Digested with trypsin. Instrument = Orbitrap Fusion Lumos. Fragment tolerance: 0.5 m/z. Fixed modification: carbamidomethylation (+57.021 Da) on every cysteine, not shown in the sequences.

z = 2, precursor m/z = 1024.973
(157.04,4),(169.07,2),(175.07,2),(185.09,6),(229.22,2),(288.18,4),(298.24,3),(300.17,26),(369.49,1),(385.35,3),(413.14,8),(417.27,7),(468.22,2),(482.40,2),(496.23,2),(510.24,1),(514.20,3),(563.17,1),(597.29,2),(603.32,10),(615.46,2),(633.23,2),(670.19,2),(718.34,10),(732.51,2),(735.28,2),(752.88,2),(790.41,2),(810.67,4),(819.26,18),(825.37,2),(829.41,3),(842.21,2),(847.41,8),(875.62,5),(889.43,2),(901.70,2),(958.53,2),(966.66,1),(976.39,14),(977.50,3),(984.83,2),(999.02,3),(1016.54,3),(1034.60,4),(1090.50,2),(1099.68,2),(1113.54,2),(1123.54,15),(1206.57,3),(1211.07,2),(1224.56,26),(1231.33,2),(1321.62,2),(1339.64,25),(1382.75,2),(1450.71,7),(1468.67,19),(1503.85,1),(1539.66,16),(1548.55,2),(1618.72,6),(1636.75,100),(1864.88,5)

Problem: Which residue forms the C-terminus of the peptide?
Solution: R = arginine.

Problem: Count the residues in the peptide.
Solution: Number of residues: 18.

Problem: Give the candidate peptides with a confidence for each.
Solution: ALDLPAEDTFEEDADELR (confidence 0.99)

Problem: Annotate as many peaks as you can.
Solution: y1 at 175.07; b2 at 185.09; y2 at 288.18; b3 at 300.17; a4 at 385.35; b4 at 413.14; y3 at 417.27; y4-H2O at 514.20; y5 at 603.32; y6 at 718.34; y14++ at 819.26; b8 at 825.37; y7-H2O at 829.41; y7 at 847.41; y15++ at 875.62; y8-H2O at 958.53; y8 at 976.39; y8 isotope at 977.50; y9 at 1123.54; y10-H2O at 1206.57; y10 at 1224.56; y11-H2O at 1321.62; y11 at 1339.64; y12-H2O at 1450.71; y12 at 1468.67; y13 at 1539.66; y14-H2O at 1618.72; y14 at 1636.75; y16 at 1864.88

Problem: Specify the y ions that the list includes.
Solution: y1, y2, y3, y5, y6, y7, y8, y9, y10, y11, y12, y13, y14, y15 and y16.

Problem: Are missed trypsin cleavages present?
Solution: It has none.

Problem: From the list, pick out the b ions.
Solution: b2, b3, b4 and b8.

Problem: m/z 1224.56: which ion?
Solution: That's y10 at m/z 1224.56, in other words the last 10 residues (TFEEDADELR), charge 1+.